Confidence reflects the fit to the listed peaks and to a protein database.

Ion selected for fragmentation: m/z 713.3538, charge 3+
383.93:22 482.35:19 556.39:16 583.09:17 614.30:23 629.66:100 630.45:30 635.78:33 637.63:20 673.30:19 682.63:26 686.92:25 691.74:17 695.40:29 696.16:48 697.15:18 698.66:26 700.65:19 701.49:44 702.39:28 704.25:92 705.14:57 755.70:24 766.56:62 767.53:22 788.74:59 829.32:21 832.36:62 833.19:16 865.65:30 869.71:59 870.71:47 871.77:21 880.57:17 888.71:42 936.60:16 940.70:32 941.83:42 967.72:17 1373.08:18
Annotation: y(4) at 482.35; y(5) +F at 629.66; y(6) +H at 766.56; y(6)^2 at 383.93; y(7) +V at 865.65; y(8) +A at 936.60; y(14)^2 at 788.74; y(15)^2 +S at 832.36; y(16)^2 +L at 888.71; y(17)^3 +Q at 635.78; b(6) at 700.65; b(12)^2 at 637.63; b(13) +V at 1373.08; b(13)^2 at 686.92; b(14)^2 +H at 755.70; b(15)^2 +F at 829.32; b(6)-H2O at 682.63; y(6) M+1 at 767.53
Leading candidate: SFQLSHNSSTLAVHFSGYR (99%)
Precursor mass error: +2.6 ppm | Share of listed intensity explained: 46% | Observed mass: 2137.040 Da

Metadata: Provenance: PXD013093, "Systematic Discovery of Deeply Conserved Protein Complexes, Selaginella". In terms of species, the sample is from Selaginella moellendorffii. Recorded for this sample: run type: fraction series; material: green tissue; extract: native protein extract, size exclusion chromatography; fraction: SEC fraction 06. Proteins were subjected to digestion with trypsin. Spectra were acquired on Orbitrap Fusion Lumos. MS2 resolution: low (0.5 m/z tolerance).